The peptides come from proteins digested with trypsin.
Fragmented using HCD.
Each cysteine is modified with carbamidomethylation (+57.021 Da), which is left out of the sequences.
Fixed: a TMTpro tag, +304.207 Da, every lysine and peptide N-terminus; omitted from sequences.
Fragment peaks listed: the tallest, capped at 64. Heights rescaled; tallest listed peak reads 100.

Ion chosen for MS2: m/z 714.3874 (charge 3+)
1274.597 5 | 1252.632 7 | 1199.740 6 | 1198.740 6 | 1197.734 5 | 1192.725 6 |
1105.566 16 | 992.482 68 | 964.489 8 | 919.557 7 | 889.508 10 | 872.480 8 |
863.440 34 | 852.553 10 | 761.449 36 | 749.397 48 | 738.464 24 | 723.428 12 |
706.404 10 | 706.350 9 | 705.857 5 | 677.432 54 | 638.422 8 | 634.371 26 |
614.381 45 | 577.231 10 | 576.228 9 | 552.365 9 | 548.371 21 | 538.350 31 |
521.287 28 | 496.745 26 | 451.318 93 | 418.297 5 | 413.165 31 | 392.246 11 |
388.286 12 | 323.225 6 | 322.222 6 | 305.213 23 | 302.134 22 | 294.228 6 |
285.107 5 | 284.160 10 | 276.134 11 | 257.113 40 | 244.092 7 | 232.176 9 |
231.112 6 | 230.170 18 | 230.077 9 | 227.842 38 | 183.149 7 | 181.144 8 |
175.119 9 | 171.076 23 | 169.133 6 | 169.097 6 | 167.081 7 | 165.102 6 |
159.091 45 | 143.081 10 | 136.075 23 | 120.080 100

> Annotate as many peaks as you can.
120.080 imm F, 136.075 imm Y, 230.077 internal DN, 244.092 internal NE, 276.134 internal FQ, 305.213 whole tag, 392.246 b1, 451.318 y1, 521.287 b2, 614.381 y2, 634.371 b3, 749.397 b4, 761.449 y3, 863.440 b5, 872.480 y4-NH3, 889.508 y4, 964.489 a6, 992.482 b6, 1105.566 b7, 1252.632 b8

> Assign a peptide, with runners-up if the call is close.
{"SEIDNELFQFYK": 0.99}

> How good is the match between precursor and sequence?
The theoretical m/z is 714.3852, which gives an error of +3.1 ppm.